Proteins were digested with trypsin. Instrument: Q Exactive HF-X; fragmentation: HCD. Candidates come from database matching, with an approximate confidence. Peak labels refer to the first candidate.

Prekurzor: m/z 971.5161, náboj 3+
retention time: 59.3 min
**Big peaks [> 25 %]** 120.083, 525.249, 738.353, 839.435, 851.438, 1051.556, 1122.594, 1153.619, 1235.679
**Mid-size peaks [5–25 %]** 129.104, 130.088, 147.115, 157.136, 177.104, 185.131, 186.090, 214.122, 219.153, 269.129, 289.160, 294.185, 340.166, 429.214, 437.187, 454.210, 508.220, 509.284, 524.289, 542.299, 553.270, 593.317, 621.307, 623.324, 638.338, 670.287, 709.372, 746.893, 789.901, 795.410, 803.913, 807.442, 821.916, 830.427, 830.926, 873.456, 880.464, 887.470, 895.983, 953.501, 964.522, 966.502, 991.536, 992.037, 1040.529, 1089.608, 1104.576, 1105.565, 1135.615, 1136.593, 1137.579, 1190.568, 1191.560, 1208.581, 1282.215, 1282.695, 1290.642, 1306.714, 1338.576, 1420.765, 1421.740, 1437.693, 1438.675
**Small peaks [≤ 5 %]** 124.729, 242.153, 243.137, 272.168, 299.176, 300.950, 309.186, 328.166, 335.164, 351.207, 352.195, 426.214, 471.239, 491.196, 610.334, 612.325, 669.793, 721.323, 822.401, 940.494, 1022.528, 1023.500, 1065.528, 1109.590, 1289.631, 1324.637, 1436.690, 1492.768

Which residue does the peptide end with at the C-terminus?
K, that is, lysine.

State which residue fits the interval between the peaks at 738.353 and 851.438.
The residue mass of leucine or isoleucine (L/I) is 113.084, which matches the gap of 113.085.

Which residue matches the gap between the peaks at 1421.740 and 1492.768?
Peak-to-peak difference 71.028; matches alanine (A), residue mass 71.037.

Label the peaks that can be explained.
147.115  y1
294.185  y2
623.324  y5
738.353  y6
851.438  y7
964.522  y8
1051.556  y9
1122.594  y10
1235.679  y11
1306.714  y12
1420.765  y13
880.464  y17++
214.122  b2
328.166  b3
429.214  b4
542.299  b5
1040.529  b9
1153.619  b10
1421.740  b13
1492.768  b14
746.893  b14++
803.913  b15++
839.435  b16++
895.983  b17++
129.104  y1-H2O
130.088  y1-NH3
721.323  y6-NH3
1104.576  y10-H2O
1105.565  y10-NH3
524.289  b5-H2O
1022.528  b9-H2O
1023.500  b9-NH3
1135.615  b10-H2O
1136.593  b10-NH3
830.427  b16-H2O++
830.926  b16-NH3++
887.470  b17-NH3++
966.502  b19-NH3++
157.136  internal AI-CO
185.131  internal AI
186.090  internal NA
269.129  internal PGN
299.176  internal NAI
340.166  internal PGNA
454.210  internal PGNAN
525.249  internal PGNANA
120.083  immonium F

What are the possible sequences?
VNNTLIM[+15.9949]HTLPGNANAIASLIDNSQFK
Assignment confidence: firm, 99%

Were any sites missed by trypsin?
Zero.

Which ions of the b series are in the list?
b2, b3, b4, b5, b9, b10, b13, b14, b15, b16 and b17.

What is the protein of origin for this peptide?
Arginine repressor (argR, A0A1D2LVQ4, Brochothrix thermosphacta), residues 90 to 116.

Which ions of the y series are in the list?
y1, y2, y5, y6, y7, y8, y9, y10, y11, y12, y13 and y17.